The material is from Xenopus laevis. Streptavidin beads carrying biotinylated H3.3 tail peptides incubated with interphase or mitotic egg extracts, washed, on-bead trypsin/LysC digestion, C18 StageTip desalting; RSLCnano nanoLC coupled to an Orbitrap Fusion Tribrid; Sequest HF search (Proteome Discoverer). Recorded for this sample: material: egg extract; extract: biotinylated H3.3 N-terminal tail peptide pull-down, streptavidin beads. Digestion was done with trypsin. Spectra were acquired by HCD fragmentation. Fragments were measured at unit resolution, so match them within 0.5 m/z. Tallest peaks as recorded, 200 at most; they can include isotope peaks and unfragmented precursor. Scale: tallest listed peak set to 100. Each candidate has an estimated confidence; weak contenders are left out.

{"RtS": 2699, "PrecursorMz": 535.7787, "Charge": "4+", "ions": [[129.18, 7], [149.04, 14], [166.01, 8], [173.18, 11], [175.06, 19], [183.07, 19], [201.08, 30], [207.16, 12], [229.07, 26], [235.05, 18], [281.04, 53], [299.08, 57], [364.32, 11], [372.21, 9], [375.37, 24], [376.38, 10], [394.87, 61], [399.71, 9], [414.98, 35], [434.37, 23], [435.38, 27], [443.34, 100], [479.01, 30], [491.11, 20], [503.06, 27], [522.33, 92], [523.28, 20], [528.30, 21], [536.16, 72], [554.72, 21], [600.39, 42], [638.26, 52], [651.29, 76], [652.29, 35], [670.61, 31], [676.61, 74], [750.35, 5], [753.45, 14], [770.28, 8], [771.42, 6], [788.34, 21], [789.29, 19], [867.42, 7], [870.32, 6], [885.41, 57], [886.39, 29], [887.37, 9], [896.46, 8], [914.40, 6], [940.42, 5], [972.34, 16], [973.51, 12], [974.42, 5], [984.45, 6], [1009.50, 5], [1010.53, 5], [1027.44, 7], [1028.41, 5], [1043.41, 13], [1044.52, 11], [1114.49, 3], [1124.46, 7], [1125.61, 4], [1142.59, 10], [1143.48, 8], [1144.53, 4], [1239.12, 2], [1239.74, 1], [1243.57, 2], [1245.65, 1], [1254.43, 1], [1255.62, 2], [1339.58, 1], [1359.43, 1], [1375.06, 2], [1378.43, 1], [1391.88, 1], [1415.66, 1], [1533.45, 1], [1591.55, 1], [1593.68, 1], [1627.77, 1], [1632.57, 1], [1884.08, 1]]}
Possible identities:
* LDLHRDFTVASPHEFVTR (99%)
Mods: none
Elemental formula: C96H146N28O28
Monoisotopic mass: 2139.0861 Da
Intensity explained: 56%
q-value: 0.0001
Source protein: acetyl-CoA carboxylase (LOC108715603, A0A1L8HZX3)
Precursor neutral mass: 2139.086 Da
Labelled peaks: 175.06 -> y1; 201.08 -> a2; 229.07 -> b2; 394.87 -> y6(2+); 443.34 -> y7(2+); 522.33 -> y4 or y9(2+); 554.72 -> y14(3+); 600.39 -> y15(3+); 638.26 -> y16(3+); 651.29 -> y5; 652.29 -> y5+i; 676.61 -> y17(3+) or b12(2+); 750.35 -> b6; 753.45 -> y13(2+); 770.28 -> y6-H2O; 788.34 -> y6; 867.42 -> y7-H2O; 885.41 -> y7; 886.39 -> y7+i; 972.34 -> y8; 973.51 -> y8+i; 1043.41 -> y9; 1044.52 -> y9+i; 1124.46 -> y10-H2O; 1125.61 -> y10-H2O+i; 1142.59 -> y10; 1143.48 -> y10+i; 1243.57 -> y11; 1255.62 -> b11